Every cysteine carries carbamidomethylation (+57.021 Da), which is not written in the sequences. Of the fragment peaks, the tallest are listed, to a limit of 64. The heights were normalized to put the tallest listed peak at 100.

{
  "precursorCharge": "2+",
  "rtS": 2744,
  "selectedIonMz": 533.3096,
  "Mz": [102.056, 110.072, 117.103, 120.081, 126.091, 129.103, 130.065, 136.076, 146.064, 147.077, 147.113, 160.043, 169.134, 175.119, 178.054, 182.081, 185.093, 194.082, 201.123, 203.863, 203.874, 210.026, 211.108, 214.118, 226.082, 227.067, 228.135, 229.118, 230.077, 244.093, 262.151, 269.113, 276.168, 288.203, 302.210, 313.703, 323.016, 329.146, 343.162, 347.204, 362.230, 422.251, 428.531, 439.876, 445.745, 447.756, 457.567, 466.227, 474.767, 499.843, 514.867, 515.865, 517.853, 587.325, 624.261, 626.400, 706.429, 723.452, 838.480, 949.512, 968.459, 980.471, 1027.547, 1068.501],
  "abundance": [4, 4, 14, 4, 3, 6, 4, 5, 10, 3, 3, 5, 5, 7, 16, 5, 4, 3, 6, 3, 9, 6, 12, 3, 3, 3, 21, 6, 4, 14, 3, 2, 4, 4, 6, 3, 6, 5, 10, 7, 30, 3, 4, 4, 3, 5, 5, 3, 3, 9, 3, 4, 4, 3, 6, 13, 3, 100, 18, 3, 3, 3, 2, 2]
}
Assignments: 175.12 (y1); 288.20 (y2); 626.40 (y5); 313.70 (y5(2+)); 723.45 (y6); 362.23 (y6(2+)); 838.48 (y7); 228.14 (b2); 343.16 (b3); 706.43 (y6-17); 949.51 (y8-17); 474.77 (y8-18(2+)); 211.11 (b2-17); 244.09 (internal-QD)
Peptide candidates: {"VQDPPLQLR": "99%"}
Chemical formula: C47H80N14O14 | Theoretical neutral mass: 1064.5978 Da | Order not shown by the fragments: V1-Q2, P5-Q7

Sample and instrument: The sample originates from Homo sapiens. Sample conditions: strain: NB4; material: cells; extract: neutravidin pulldown of biotinylated proteins; method: BioID, label-free DDA, Q Exactive HF-X. Digestion enzyme: trypsin. Note that fragmentation was by HCD.